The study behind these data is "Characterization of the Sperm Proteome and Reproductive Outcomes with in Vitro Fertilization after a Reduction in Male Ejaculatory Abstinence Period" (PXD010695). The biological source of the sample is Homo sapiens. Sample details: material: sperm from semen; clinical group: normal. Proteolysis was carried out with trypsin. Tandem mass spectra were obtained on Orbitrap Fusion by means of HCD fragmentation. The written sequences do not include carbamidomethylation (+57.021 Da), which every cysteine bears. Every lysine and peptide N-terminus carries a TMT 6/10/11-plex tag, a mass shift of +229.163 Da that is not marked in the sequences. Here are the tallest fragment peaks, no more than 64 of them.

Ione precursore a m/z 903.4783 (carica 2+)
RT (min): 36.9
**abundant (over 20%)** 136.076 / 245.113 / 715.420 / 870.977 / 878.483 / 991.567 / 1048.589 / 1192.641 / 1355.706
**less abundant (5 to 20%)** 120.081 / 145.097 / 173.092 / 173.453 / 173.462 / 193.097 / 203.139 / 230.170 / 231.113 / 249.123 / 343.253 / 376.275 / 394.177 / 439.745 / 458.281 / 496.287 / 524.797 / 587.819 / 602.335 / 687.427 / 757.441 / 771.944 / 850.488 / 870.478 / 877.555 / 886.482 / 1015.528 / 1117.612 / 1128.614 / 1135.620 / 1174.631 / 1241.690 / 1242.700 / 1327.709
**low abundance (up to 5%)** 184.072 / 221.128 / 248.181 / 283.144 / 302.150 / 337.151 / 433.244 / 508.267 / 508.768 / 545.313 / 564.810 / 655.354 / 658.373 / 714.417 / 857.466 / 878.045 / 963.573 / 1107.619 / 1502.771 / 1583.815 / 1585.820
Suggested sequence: IDSGLYLGSGYFTAI
Confidence: 99%
Other candidates: none in contention
Molecular formula: C82[13C]4H129N16[15N]O25
Theoretical neutral mass: 1804.9450 Da
Explained intensity: 67%
Bond coverage: 13 of 14
Species: Homo sapiens
Termini: one end was not made by the enzyme
Residues the ladder does not order: A14-I15
Fragment ions: {"y2 +AI": 203.139, "b1 +I": 343.253, "b2 +D": 458.281, "b3 +S": 545.313, "b4 +G": 602.335, "b5 +L": 715.420, "b6 +Y": 878.483, "b7 +L": 991.567, "b8 +G": 1048.589, "b9 +S": 1135.620, "b10 +G": 1192.641, "b11 +Y": 1355.706, "b12 +F": 1502.771, "y4-H2O": 433.244, "b9-H2O": 1117.612, "b10-H2O": 1174.631, "b13-H2O": 1585.820, "a5": 687.427, "a6": 850.488, "a7": 963.573, "a9": 1107.619, "a11": 1327.709, "int. TA-CO": 145.097, "int. TA": 173.092, "int. FT-CO": 221.128, "int. FT-H2O": 231.113, "int. FT": 249.123, "Imm-F": 120.081, "Imm-Y": 136.076, "intact tag": 230.170}